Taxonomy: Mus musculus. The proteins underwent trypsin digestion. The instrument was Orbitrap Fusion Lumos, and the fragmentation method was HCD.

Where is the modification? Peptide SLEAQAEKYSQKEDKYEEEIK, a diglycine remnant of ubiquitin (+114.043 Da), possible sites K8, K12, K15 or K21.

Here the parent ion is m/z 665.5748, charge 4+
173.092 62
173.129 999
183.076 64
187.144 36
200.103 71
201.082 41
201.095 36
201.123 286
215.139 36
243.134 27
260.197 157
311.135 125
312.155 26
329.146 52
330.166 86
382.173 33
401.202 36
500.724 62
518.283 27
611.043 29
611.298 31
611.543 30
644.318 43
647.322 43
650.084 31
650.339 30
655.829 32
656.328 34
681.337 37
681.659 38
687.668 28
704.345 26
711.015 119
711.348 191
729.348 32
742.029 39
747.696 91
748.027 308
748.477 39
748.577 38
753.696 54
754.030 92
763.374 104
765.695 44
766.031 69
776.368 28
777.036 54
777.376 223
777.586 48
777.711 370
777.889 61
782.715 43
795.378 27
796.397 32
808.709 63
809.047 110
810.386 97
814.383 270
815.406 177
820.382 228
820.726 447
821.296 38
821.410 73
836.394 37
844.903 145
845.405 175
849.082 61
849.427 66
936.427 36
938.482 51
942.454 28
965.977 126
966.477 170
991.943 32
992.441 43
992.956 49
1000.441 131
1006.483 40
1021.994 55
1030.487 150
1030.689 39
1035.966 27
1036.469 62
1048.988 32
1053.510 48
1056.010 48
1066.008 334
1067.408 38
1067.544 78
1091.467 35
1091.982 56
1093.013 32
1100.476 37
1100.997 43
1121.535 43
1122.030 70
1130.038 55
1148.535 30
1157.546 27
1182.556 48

The fragment evidence, y10++ at 655.829, y12++ at 763.374 and y13++ at 844.903, agrees with K8 but not with K12. Evidence: y12++ at 763.374, y13++ at 844.903 and y7+ at 938.482. Fits K8. Does not fit K15. Compatible with y2+ at 260.197, y12++ at 763.374 and y13++ at 844.903: K8. Not compatible: K21. The modification resides on K8; written in full, SLEAQAEK(gg)YSQKEDKYEEEIK.

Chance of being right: 99%
Assignments:
260.197	y2+ +IK
518.283	y4+ +EE
647.322	y5+ +E
810.386	y6+ +Y
938.482	y7+ +K
1053.510	y8+ +D
1182.556	y9+ +E
655.829	y10++ +K
763.374	y12++ +SQ
844.903	y13++ +Y
965.977	y14++ +K(gg)
644.318	y14+++
1030.487	y15++ +E
1066.008	y16++ +A
711.015	y16+++
1130.038	y17++ +Q
753.696	y17+++
777.376	y18+++ +A
820.382	y19+++ +E
201.123	b2+ +SL
330.166	b3+ +E
401.202	b4+ +A
729.348	b7+ +QAE
611.298	b10++ +K(gg)YS
1036.469	y8-NH3+
711.348	y11-NH3++
836.394	y13-NH3++
1021.994	y15-NH3++
1121.535	y17-NH3++
312.155	b3-H2O+
795.378	b13-NH3++
173.129	a2+
200.103	internal AQ
215.139	internal LE-CO
243.134	internal LE
311.135	internal EAQ-H2O
329.146	internal EAQ
656.328	y10++ M+1
754.030	y17+++ M+1
777.711	y18+++ M+1
845.405	y13++ M+1
966.477	y14++ M+1
1122.030	y17-NH3++ M+1